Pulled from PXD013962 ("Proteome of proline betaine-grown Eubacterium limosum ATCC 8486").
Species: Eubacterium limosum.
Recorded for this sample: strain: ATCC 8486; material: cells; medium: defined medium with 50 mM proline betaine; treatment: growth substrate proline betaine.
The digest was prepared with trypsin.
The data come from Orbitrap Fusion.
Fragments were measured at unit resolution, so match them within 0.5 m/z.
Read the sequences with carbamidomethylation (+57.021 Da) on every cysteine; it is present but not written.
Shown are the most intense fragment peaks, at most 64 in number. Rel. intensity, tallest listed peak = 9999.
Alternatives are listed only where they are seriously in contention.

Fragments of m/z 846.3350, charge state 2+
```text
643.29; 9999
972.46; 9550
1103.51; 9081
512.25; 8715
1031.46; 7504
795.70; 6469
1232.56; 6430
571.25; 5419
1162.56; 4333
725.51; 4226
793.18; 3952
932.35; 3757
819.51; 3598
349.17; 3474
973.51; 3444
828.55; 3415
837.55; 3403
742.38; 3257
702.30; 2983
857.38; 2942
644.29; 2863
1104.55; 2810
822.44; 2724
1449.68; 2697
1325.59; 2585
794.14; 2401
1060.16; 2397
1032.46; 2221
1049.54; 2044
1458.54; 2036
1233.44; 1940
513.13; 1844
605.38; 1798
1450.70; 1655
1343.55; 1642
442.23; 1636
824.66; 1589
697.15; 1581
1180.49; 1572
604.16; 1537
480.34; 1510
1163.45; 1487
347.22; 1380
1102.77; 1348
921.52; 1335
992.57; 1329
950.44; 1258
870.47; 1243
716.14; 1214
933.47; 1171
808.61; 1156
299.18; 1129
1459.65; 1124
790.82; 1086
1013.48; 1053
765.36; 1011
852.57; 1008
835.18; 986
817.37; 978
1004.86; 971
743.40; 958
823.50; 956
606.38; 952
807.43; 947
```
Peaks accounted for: 349.17 [y3], 512.25 [y4], 643.29 [y5], 742.38 [y6], 857.38 [y7], 972.46 [y8], 1103.51 [y9], 1232.56 [y10], 1449.68 [y12], 725.51 [y12²⁺], 950.44 [b8], 1049.54 [b9], 1180.49 [b10], 1343.55 [b11], 1458.54 [b12], 442.23 [b4-H2O], 571.25 [b5-H2O], 702.30 [b6-H2O], 817.37 [b7-H2O], 932.35 [b8-H2O], 1031.46 [b9-H2O], 1325.59 [b11-H2O], 837.55 [prec-H2O²⁺], 513.13 [y4+i], 644.29 [y5+i], 743.40 [y6+i], 933.47 [b8-H2O+i], 973.51 [y8+i], 1032.46 [b9-H2O+i], 1104.55 [y9+i], 1233.44 [y10+i], 1450.70 [y12+i], 1459.65 [b12+i]
Call: ELGCEMDDVMYDSK (0.99)
Formula: C68H106N16O28S3; Calculated mass: 1690.6525 Da; Explained intensity: 67%; Bond coverage: 10 of 13